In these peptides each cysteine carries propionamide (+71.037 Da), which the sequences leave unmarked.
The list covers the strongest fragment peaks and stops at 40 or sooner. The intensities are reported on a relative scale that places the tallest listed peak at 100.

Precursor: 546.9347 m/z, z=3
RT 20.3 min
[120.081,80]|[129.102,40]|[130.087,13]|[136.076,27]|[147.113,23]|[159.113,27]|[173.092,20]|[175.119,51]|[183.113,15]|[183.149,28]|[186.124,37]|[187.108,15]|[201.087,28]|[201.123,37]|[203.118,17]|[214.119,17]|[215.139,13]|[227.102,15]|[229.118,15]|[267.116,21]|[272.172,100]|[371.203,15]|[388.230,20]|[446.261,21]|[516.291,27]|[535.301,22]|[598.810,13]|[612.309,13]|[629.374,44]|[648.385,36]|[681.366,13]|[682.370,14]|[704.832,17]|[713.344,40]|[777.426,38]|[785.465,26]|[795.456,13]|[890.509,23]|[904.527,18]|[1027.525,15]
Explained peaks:
120.08 → imm. F
175.12 → y1
629.37 → y5
713.34 → y12²⁺
186.12 → a3
516.29 → y4
785.47 → y7
388.23 → y3
214.12 → b3
704.83 → y12-NH3²⁺
371.20 → y3-NH3
Likeliest peptide: GGVNDNFQGVLQNVR, carrying a sodium ion in place of a proton (+21.982 Da) at an undetermined site (low, 40%); alternatively another sequence or form (low, 60%)
Neutral mass: 1637.782 Da

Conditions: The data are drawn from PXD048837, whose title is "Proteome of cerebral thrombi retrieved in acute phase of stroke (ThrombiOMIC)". Material from Homo sapiens was analysed. Sample details: material: cerebral thrombus; clinical group: acute ischemic stroke with large vessel occlusion; treatment: mechanical thrombectomy; extract: gel portion 130-40 kDa, in-gel tryptic digest. The peptides come from proteins digested with trypsin. The peptide ions were fragmented by HCD; the mass spectrometer was Q Exactive.